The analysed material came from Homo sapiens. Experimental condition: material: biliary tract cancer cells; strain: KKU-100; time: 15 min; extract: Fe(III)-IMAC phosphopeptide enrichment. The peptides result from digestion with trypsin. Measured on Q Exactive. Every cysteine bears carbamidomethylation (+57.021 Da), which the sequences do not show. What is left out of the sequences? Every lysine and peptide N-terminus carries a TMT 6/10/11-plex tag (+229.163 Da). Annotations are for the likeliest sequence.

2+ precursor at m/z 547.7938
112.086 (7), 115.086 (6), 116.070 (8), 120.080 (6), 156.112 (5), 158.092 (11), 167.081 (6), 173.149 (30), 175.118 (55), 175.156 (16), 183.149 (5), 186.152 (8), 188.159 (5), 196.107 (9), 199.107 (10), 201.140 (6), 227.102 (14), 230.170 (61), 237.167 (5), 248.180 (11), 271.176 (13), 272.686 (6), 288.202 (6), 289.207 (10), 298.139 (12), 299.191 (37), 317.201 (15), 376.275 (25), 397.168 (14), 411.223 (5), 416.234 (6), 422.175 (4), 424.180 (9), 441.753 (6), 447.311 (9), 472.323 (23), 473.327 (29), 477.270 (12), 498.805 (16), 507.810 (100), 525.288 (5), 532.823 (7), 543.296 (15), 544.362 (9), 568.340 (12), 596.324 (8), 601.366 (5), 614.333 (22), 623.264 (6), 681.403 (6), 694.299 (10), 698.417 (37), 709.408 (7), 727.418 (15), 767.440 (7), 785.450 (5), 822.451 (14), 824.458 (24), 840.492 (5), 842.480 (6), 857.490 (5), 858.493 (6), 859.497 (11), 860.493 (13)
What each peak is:
230.170 whole tag
175.118 y1
698.417 y6
472.323 y4
498.805 precursor-H3PO4++
397.168 b1
271.176 y2-NH3
298.139 internal-PEA
158.092 y1-NH3
694.299 b4
596.324 b4-H3PO4
112.086 immonium R-NH3
709.408 b5-H3PO4
623.264 b3
288.202 y2
601.366 y5
411.223 internal-PEAL
525.288 b3-H3PO4
Interpretation: S[+79.9663]PEALLR [65%]; alternatively S[+79.9663]EPALLR [5%]; alternatively other [30%]
These differ by one swap of neighbours.
Measured neutral mass: 1093.573 Da